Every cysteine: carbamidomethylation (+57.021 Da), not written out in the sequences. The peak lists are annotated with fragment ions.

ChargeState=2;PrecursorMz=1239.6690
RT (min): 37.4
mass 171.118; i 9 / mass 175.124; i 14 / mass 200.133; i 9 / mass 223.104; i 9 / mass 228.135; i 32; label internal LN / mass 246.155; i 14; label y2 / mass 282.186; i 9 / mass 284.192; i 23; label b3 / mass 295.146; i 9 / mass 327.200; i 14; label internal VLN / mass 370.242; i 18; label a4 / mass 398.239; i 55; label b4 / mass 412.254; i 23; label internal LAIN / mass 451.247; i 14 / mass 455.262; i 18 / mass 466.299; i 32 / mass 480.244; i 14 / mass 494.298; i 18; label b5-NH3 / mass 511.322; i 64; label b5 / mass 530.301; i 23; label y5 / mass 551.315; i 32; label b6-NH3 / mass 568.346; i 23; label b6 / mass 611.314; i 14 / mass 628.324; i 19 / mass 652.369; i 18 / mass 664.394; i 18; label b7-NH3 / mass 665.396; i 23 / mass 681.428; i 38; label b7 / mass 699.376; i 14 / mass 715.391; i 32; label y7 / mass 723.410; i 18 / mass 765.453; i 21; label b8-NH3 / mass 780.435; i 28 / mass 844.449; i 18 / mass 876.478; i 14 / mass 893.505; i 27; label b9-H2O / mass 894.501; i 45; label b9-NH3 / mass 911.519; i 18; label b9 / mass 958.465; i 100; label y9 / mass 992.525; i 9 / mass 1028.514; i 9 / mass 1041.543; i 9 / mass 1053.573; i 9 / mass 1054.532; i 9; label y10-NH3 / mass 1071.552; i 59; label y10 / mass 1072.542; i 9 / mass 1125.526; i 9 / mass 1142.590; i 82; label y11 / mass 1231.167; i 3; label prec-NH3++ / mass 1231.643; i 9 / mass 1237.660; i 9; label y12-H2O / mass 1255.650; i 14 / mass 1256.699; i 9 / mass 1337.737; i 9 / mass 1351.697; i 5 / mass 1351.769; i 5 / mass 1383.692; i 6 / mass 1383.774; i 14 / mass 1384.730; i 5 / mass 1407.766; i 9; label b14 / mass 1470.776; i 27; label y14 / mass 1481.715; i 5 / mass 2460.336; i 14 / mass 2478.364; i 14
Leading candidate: AVLNIGITEPSQLAINENANGLAR
Estimated confidence: 99%
Molecular formula: C106H180N32O36; Theoretical neutral mass: 2477.3238 Da; Cleavages seen: 13 of 23; Taxon: Actinidia chinensis; Precursor neutral mass: 2477.323 Da; Stretches of unproven order: A1-L3, T8-E9, S11-L13, N16-E17, N18-A19, N20-L22, A23-R24

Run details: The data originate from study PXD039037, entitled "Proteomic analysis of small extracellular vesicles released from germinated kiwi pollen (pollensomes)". The specimen is from Actinidia chinensis. Sample details: material: extracellular vesicles from pollen; treatment: germinated pollen; medium: germination medium (10% sucrose, boric acid, calcium nitrate). Digestion: trypsin. Tandem mass spectra were obtained on TripleTOF 6600.